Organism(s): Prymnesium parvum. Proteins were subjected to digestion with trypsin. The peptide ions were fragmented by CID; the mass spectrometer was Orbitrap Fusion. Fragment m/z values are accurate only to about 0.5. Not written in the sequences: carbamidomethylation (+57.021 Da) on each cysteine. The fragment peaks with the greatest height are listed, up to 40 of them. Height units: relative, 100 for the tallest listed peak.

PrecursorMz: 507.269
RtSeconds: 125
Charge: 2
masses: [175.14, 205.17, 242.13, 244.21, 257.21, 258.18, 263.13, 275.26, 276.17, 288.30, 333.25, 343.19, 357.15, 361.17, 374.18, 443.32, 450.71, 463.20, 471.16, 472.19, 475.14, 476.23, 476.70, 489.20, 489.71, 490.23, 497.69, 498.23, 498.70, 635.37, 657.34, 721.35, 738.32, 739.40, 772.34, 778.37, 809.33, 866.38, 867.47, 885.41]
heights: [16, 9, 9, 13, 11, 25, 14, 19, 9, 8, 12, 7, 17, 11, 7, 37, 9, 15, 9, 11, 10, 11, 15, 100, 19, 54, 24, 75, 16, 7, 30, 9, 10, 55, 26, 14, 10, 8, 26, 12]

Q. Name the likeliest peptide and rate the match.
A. IQDRPEQK - confident

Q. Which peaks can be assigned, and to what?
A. {"prec-H2O(2+)": 498.23, "b6": 739.40, "y5": 657.34, "y6": 772.34, "b7": 867.47, "y2-NH3": 258.18, "y2": 275.26, "b3": 357.15, "y2-H2O": 257.21, "y7(2+)": 450.71, "b2": 242.13, "b6-H2O": 721.35}

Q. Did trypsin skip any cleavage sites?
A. Missed cleavages: none.

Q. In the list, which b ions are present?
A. b2, b3, b6 and b7.